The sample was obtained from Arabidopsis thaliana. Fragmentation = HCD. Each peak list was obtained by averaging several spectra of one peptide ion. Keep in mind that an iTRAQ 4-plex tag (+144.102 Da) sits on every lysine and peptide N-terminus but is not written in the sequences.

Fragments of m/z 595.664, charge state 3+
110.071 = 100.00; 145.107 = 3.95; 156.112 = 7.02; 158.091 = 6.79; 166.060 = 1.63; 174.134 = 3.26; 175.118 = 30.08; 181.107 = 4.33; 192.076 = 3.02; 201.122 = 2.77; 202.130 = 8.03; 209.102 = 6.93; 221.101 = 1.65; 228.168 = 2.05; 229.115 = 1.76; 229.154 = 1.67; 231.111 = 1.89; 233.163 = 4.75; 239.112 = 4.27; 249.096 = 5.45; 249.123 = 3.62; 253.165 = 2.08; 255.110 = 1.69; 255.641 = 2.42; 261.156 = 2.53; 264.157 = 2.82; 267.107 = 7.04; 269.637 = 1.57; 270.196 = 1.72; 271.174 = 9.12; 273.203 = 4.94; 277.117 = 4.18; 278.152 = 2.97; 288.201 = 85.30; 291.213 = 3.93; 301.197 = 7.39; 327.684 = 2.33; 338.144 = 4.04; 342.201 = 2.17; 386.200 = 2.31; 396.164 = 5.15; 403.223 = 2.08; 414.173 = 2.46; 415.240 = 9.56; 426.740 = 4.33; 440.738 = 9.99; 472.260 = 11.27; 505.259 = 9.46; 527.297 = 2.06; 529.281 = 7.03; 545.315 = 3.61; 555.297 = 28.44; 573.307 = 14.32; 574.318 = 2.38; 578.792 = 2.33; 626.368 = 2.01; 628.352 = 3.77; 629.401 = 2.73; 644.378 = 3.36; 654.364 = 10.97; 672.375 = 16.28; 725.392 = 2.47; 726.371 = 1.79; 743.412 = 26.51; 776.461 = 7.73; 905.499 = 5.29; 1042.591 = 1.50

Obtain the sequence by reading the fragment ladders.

Neutral precursor mass: 1783.970 Da, from m/z 595.664 at charge 3+.

The y ladder begins at 19.018 (water plus a proton) and is read from the C-terminus:
y1 175.118: +156.100 = R
y2 288.201: +113.083 = L/I
y3 403.223: +115.022 = D
y? 776.461: +373.238 = tentatively K(+144.10) + T, order unknown
y? 905.499: +129.038 = E
From the final y ion to the whole peptide (MH+): 879.48 = a gap, left open

b series (read from the N-terminus; start 1.007, a proton):
b1 202.130: +201.123 = G with the terminal +144.10
b2 301.197: +99.067 = V
b3 415.240: +114.043 = N
b4 472.260: +57.020 = G
b5 573.307: +101.047 = T
b6 672.375: +99.068 = V
b7 743.412: +71.037 = A

Between the cleavages of b 743.412 and y 905.499, by the precursor mass: 137.07 = H

Together the steps give GVNGTVAHE{373.238}DLR, with each open stretch written as its mass. Read L as L or I.

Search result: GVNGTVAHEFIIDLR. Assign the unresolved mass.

The gap of 373.238 is FII, calculated 373.237.
The whole peptide comes to 1783.970 Da, against 1783.970 measured.

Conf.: 99%
Fragment assignments:
- 175.118: y1
- 288.201: y2
- 403.223: y3
- 776.461: y6
- 905.499: y7
- 202.130: b1
- 301.197: b2
- 415.240: b3
- 472.260: b4
- 573.307: b5
- 672.375: b6
- 743.412: b7
- 440.738: b8++
- 505.259: b9++
- 578.792: b10++
- 158.091: y1-NH3
- 271.174: y2-NH3
- 386.200: y3-NH3
- 555.297: b5-H2O
- 654.364: b6-H2O
- 174.134: a1
- 273.203: a2
- 545.315: a5
- 644.378: a6
- 181.107: int. AH-CO
- 201.122: int. TV
- 209.102: int. AH
- 229.115: int. ID
- 233.163: int. FI-CO
- 239.112: int. HE-CO
- 249.096: int. HE-H2O
- 249.123: int. EF-CO
- 261.156: int. FI
- 267.107: int. HE
- 277.117: int. EF
- 338.144: int. AHE
- 342.201: int. IID
- 396.164: int. HEF-H2O
- 414.173: int. HEF
- 110.071: imm H
- 145.107: cleaved tag
- 574.318: b5 isotope